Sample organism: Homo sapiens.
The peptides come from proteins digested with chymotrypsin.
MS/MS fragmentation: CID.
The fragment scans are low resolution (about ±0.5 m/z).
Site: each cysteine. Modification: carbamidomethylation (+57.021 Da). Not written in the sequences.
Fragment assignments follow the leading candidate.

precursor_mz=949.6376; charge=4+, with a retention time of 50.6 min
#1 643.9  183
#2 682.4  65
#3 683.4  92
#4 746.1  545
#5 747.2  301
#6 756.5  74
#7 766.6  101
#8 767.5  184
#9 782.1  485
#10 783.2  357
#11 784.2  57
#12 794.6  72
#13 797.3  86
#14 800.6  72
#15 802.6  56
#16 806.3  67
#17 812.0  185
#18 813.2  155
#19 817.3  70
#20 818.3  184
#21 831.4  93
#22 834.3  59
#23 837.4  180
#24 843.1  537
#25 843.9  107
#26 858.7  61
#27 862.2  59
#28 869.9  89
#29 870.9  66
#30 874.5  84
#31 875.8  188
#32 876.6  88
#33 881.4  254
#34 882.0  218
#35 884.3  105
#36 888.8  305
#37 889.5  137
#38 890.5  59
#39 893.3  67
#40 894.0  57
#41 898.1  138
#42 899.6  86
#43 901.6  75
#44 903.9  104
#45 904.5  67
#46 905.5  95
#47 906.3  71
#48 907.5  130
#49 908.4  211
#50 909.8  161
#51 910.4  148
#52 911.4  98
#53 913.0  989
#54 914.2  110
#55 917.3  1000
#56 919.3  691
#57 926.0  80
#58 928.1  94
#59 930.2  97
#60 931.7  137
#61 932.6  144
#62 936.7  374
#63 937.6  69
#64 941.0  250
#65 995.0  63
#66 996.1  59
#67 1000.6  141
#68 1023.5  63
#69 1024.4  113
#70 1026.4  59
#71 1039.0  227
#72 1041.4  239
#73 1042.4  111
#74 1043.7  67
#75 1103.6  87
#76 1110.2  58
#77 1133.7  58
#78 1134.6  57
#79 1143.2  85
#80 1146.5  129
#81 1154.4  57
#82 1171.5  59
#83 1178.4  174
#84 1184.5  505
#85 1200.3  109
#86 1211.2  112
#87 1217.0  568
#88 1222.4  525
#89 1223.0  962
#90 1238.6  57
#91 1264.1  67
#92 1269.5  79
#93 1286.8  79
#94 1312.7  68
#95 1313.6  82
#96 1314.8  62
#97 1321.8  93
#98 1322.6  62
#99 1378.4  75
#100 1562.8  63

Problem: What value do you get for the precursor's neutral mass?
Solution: Multiplying (m/z − 1.00728) by 4 gives a neutral mass of 3794.521 Da.

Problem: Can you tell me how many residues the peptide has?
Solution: Its length is 33 residues.

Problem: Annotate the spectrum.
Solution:
682.4 → y6
797.3 → y7
812.0 → b14++
817.3 → b7-NH3
834.3 → b7
843.1 → b22+++
888.8 → b16-H2O++
898.1 → b16++
908.4 → y8-H2O
919.3 → b24+++
1023.5 → y9-H2O
1024.4 → y9-NH3
1039.0 → b27+++
1041.4 → y9
1042.4 → y9 isotope
1103.6 → b29+++
1143.2 → b20++
1154.4 → y10
1184.5 → b31+++
1200.3 → b21++
1222.4 → y21++ or b32+++
1223.0 → y32+++
1238.6 → b11
1264.1 → b22++
1269.5 → y11
1321.8 → b23++

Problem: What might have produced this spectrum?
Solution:
* EHNPDQLDSDSDRIGDTCDNNQDIDEDGHQNNL, almost certain, 99%

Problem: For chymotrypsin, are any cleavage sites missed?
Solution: 1 missed, following L7.

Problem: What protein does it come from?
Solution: Thrombospondin-1 (THBS1, P07996), residues 839 to 871.

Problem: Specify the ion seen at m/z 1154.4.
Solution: m/z: 1154.4 | Ion: y10 | Description: the last 10 residues (IDEDGHQNNL), charge 1+